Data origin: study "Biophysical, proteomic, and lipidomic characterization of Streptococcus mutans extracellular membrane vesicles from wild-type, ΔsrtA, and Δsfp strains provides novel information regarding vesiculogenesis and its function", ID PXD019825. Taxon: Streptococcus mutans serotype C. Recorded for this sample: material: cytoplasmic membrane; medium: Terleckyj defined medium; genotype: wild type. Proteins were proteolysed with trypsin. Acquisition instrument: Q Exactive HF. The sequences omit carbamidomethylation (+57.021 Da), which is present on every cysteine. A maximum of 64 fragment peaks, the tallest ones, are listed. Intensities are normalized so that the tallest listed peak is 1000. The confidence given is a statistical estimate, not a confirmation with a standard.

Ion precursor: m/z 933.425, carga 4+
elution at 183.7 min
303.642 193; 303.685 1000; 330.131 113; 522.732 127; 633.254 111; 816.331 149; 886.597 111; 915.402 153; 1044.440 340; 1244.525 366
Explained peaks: 633.254 is y6, 816.331 is b8, 915.402 is b9, 1044.440 is b10, 1244.525 is b12, 330.131 is int EAE
Sequence: QGEDSVEAVEAELAAGETQADSIEEIVEVVEGANEN
Confidence in the match: 0.60